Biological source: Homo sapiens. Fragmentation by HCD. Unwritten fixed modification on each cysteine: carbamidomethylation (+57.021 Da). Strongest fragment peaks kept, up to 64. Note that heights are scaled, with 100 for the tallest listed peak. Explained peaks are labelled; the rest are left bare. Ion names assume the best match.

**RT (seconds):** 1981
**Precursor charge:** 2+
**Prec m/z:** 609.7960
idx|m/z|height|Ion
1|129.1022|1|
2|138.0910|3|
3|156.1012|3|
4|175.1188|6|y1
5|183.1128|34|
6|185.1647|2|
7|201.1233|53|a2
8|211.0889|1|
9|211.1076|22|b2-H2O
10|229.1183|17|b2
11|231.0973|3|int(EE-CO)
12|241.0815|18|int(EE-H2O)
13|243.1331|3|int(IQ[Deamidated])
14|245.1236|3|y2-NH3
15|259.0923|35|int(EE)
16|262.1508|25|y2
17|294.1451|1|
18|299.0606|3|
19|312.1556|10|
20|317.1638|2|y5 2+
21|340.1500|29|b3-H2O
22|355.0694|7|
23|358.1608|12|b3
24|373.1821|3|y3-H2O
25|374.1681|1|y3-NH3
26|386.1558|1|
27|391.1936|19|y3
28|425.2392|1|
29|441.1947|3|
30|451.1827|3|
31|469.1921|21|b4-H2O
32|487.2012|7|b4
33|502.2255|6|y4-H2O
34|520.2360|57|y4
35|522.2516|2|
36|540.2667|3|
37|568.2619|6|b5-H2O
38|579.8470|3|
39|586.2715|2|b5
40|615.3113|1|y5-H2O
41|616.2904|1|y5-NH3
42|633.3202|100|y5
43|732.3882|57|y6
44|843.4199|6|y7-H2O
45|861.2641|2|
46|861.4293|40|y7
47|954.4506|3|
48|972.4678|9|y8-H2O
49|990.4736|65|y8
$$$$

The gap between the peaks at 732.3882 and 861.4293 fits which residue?
The peaks are 129.0411 apart, matching glutamate (E) with residue mass 129.0426.

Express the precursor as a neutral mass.
First m/z − 1.00728, then × 2: 1217.577 Da.

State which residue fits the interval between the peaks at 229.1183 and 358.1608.
The peaks are 129.0425 apart, matching glutamate (E) with residue mass 129.0426.

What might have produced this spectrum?
1. EVEEVIQ[Deamidated]ESR, firm

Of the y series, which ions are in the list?
y1, y2, y3, y4, y5, y6, y7 and y8.

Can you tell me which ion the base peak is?
It is y5 at m/z 633.3202: the last 5 residues (IQESR), charge 1+.

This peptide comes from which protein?
Myosin-8 (MYH8, P13535), residues 1743 to 1752.